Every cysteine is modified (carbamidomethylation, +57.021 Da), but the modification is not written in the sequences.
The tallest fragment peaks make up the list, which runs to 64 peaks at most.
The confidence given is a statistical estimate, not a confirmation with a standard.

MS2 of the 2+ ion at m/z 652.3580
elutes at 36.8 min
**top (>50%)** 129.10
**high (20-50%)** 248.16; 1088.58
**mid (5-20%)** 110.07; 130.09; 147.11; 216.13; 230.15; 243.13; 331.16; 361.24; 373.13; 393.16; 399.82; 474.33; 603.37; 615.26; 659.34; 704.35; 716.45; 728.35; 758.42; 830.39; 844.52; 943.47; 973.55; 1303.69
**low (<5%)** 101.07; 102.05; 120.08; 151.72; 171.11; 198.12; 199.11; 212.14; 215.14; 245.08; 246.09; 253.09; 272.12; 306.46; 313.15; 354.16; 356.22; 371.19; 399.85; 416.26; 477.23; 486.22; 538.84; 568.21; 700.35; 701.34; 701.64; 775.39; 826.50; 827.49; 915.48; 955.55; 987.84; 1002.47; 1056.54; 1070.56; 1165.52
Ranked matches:
#1 SKDEQIELLTK - firm
PTMs: none; Precursor error: -1.3 ppm; Matched intensity: 71%; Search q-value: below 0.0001; Species: Schistosoma mansoni; Observed mass: 1302.701 Da; Residues whose order the peaks leave open: S1-K2
Fragment annotation: 101.07: immonium Q | 102.05: immonium E | 129.10: y1-H2O | 130.09: y1-NH3 | 147.11: y1 | 198.12: b2-H2O | 199.11: b2-NH3 | 215.14: LT internal | 216.13: b2 | 230.15: y2-H2O | 243.13: IE internal | 245.08: DE internal | 248.16: y2 | 313.15: b3-H2O | 331.16: b3 | 356.22: IEL internal | 361.24: y3 | 371.19: EQI internal | 373.13: DEQ internal | 474.33: y4 | 486.22: DEQI internal | 603.37: y5 | 701.34: b6 | 716.45: y6 | 826.50: y7-H2O | 827.49: y7-NH3 | 830.39: b7 | 844.52: y7 | 915.48: a8 | 943.47: b8 | 955.55: y8-H2O | 973.55: y8 | 1070.56: y9-H2O | 1088.58: y9

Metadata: Sample source (organism): Schistosoma mansoni. Sample conditions: material: esophageal fragment of adult worm; time: adult, 45 days after mouse infection. Proteins were proteolysed with trypsin. Instrument used: Q Exactive HF.